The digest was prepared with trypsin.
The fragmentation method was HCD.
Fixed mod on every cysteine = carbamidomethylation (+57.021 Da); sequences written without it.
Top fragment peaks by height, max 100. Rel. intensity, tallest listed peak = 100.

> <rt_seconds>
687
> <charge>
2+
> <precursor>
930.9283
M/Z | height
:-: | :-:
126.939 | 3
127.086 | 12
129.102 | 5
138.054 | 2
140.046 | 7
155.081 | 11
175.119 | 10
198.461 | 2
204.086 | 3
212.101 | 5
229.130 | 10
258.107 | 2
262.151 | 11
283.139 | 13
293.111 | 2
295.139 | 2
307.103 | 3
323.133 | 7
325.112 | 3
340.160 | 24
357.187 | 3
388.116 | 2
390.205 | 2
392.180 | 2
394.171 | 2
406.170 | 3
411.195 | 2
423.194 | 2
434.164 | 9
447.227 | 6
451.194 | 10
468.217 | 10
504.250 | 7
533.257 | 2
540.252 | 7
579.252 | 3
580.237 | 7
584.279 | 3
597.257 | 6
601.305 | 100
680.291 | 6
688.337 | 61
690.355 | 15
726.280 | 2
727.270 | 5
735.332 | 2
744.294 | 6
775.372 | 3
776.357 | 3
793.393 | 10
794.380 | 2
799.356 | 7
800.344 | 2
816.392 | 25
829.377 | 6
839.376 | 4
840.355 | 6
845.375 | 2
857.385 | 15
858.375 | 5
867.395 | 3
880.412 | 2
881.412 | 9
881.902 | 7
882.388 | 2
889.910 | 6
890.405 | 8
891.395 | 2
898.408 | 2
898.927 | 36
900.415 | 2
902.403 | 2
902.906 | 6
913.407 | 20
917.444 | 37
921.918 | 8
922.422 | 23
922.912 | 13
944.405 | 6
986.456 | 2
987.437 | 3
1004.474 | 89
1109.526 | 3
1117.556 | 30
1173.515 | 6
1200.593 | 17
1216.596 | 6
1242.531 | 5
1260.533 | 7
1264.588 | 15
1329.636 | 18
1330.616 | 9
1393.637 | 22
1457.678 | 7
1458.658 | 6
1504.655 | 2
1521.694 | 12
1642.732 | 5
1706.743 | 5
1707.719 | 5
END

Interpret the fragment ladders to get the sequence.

The precursor, m/z 930.9283 with charge state 2+, has neutral mass 1859.842 Da.

Series: y; read from: C-terminus; start: water plus a proton (19.018):
y1 175.119: +156.101 = R
y2 262.151: +87.032 = S
y3 390.205: +128.054 = Q
y4 447.227: +57.022 = G
y5 504.250: +57.023 = G
y6 601.305: +97.055 = P
y7 688.337: +87.032 = S
y8 816.392: +128.055 = Q
y9 917.444: +101.052 = T
y10 1004.474: +87.030 = S
y11 1117.556: +113.082 = L/I
y12 1264.588: +147.032 = M(+15.99)
y13 1393.637: +129.049 = E
y14 1521.694: +128.057 = Q
Between the last y ion and the whole peptide (MH+): 339.16 = a gap of unknown composition

From a start of one proton (1.007), the b ions read from the N-terminal end:
b2 155.081: +154.074 = a gap consistent with G + P
b3 212.101: +57.020 = G
b4 340.160: +128.059 = Q
b5 468.217: +128.057 = Q
b6 597.257: +129.040 = E
b7 744.294: +147.037 = M(+15.99)
b8 857.385: +113.091 = L/I
b9 944.405: +87.020 = S
b11 1173.515: +229.110 = a gap consistent with Q + T
b12 1260.533: +87.018 = S

Partial sequence: [gap 154.074]GQQEM[+15.9949]LSTQSPGGQSR. L is written for L/I.

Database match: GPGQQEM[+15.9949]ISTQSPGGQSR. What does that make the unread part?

154.074 = GP (calculated 154.074)
The peptide's calculated mass is 1859.843 Da.

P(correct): 0.99
Fragment matches: a2 127.086 | b2 155.081 | y1 175.119 | b3 212.101 | QE internal 258.107 | y2 262.151 | PGQ internal 283.139 | b4-NH3 323.133 | b4 340.160 | y3 390.205 | PGQQ internal 411.195 | y4 447.227 | b5-NH3 451.194 | b5 468.217 | y5 504.250 | b6-H2O 579.252 | b6-NH3 580.237 | y6-NH3 584.279 | b6 597.257 | y6 601.305 | y7 688.337 | b7-H2O 726.280 | b7-NH3 727.270 | b7 744.294 | y8-NH3 799.356 | y8 816.392 | b8-H2O 839.376 | b8-NH3 840.355 | y16-NH3^2+ 845.375 | b8 857.385 | b9-CH4SO 880.412 | p-CH4SO^2+ 898.927 | y9-NH3 900.415 | y17^2+ 902.403 | y9 917.444 | p-H2O^2+ 921.918 | p-NH3^2+ 922.422 | b9 944.405 | y10-H2O 986.456 | y10-NH3 987.437 | y10 1004.474 | y11 1117.556 | b11 1173.515 | y12-CH4SO 1200.593 | b12-H2O 1242.531 | b12 1260.533 | y12 1264.588 | y13-CH4SO 1329.636 | y13 1393.637 | y14-NH3 1504.655 | y14 1521.694 | y16 1706.743